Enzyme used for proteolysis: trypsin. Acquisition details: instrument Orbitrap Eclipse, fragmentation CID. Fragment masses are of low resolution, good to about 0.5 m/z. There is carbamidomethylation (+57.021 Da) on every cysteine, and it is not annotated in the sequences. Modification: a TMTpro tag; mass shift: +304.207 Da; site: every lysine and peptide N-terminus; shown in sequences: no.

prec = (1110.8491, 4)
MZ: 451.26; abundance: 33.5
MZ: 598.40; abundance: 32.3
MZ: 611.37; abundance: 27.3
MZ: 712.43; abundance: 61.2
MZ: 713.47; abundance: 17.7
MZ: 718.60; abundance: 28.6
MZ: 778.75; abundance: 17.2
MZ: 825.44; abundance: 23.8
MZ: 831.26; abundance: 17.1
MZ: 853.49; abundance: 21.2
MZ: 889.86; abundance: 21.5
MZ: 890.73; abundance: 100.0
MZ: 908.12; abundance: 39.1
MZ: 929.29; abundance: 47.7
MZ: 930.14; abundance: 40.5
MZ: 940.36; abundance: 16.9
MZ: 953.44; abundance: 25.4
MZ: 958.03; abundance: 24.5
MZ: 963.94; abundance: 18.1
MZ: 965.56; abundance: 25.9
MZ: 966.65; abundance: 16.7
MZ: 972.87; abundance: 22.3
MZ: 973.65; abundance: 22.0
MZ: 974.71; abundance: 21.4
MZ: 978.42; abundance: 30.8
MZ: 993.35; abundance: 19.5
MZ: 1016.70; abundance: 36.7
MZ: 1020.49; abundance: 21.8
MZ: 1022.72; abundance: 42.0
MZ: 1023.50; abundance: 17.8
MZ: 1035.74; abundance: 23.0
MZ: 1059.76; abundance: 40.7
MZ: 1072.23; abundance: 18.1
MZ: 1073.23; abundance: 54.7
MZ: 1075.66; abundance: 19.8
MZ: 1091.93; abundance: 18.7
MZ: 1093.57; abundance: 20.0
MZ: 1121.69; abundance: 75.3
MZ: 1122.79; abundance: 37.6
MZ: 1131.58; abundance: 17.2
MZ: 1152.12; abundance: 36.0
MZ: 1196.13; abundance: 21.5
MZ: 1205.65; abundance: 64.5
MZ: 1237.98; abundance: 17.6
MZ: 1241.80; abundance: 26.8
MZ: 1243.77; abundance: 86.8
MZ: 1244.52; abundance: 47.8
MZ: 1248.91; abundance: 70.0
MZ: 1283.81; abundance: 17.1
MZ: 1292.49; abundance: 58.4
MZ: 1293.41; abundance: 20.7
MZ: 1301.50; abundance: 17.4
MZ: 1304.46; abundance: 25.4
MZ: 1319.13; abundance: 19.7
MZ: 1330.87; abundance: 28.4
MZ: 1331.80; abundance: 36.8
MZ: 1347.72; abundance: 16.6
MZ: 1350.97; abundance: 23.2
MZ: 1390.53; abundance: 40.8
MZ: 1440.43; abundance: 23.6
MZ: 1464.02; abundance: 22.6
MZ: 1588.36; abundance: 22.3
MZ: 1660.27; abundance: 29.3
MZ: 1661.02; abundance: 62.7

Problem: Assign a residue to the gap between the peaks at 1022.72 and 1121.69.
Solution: The residue matching the gap of 98.97 is valine (V), residue mass 99.07.

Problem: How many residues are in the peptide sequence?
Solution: It has 32 residues.

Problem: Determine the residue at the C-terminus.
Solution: K (lysine).

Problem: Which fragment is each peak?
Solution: {"y_1": 451.26, "y_2": 611.37, "y_3": 712.43, "y_3 isotope": 713.47, "y_4": 825.44, "b_11++": 890.73, "y_5": 953.44, "b_6": 965.56, "b_6 isotope": 966.65, "y_15++": 1016.70, "b_7": 1022.72, "b_14++": 1059.76, "b_8": 1121.69, "b_8 isotope": 1122.79, "b_16++": 1131.58, "b_17++": 1205.65, "b_18++": 1248.91, "b_19++": 1292.49, "y_30+++": 1301.50, "b_10": 1347.72, "b_21++": 1390.53, "b_22++": 1464.02, "y_24++": 1660.27}

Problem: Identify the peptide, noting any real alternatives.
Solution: AYLTVLGVPEKPQISGFSSPVM(+15.99)EGDLM(+15.99)QLTCK (confident)

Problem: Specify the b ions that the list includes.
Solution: b6, b7, b8, b10, b11, b14, b16, b17, b18, b19, b21 and b22.

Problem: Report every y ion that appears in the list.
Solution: y1, y2, y3, y4, y5, y15, y24 and y30.

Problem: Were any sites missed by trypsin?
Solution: None present.

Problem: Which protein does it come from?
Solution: Cell adhesion molecule 2 (CADM2, Q8N3J6), residues 116 to 147.